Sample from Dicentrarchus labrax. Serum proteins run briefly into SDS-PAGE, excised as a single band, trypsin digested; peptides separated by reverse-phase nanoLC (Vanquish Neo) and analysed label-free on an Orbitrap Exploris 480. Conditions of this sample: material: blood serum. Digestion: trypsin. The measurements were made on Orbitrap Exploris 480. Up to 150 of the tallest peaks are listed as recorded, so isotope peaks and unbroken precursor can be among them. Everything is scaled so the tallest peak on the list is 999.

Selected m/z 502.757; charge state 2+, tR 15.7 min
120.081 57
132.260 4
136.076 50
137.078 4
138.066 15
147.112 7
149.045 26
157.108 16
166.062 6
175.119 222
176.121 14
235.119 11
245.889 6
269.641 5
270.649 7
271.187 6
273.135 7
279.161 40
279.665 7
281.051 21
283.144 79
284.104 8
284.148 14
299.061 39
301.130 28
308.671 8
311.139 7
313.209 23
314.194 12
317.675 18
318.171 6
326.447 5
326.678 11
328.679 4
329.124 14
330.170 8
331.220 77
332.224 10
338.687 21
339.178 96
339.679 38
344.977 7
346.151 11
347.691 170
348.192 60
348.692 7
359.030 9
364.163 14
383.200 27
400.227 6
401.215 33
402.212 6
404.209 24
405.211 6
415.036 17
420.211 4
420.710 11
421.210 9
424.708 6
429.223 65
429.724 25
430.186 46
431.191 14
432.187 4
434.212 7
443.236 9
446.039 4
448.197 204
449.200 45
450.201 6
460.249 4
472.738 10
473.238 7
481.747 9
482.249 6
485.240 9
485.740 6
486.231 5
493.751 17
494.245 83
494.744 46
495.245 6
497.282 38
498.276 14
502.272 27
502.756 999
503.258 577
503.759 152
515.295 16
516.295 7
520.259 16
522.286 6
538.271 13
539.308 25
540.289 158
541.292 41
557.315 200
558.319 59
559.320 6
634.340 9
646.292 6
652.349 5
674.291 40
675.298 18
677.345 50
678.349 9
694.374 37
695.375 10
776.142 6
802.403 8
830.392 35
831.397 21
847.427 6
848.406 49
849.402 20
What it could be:
1) FYHPERR [0.95]
Intensity explained: 87%
Backbone bonds with an ion: 5 of 6
Neutral mass: 1003.499 Da
Labelled peaks: 120.081 imm. F; 136.076 imm. Y; 137.078 imm. Y isotope; 157.108 y(1)-H2O; 175.119 y(1); 176.121 y(1) isotope; 235.119 internal HP; 270.649 y(4)-NH3²⁺; 273.135 internal YH-CO; 279.161 y(4)²⁺; 279.665 y(4)²⁺ isotope; 283.144 a(2); 284.148 a(2) isotope; 301.130 internal YH; 311.139 b(2); 313.209 y(2)-H2O; 314.194 y(2)-NH3; 331.220 y(2); 332.224 y(2) isotope; 338.687 y(5)-H2O²⁺; 339.178 y(5)-NH3²⁺; 339.679 y(5)-NH3²⁺ isotope; 346.151 internal HPE-H2O; 347.691 y(5)²⁺; 348.192 y(5)²⁺ isotope; 348.692 y(5)²⁺ 2nd isotope; 364.163 internal HPE; 383.200 internal PER; 420.710 y(6)-NH3²⁺; 421.210 y(6)-NH3²⁺ isotope; 429.223 y(6)²⁺; 429.724 y(6)²⁺ isotope; 430.186 b(3)-H2O; 431.191 b(3)-H2O isotope; 443.236 y(3)-NH3; 448.197 b(3); 449.200 b(3) isotope; 450.201 b(3) 2nd isotope; 493.751 precursor-H2O²⁺; 494.245 precursor-NH3²⁺; 494.744 precursor-NH3²⁺ isotope; 495.245 precursor-NH3²⁺ 2nd isotope; 502.756 precursor²⁺; 503.258 precursor²⁺ isotope; 503.759 precursor²⁺ 2nd isotope; 520.259 internal HPER; 539.308 y(4)-H2O; 540.289 y(4)-NH3; 541.292 y(4)-NH3 isotope; 557.315 y(4); 558.319 y(4) isotope; 559.320 y(4) 2nd isotope; 674.291 b(5); 675.298 b(5) isotope; 677.345 y(5)-NH3; 678.349 y(5)-NH3 isotope; 694.374 y(5); 695.375 y(5) isotope; 802.403 a(6); 830.392 b(6); 831.397 b(6) isotope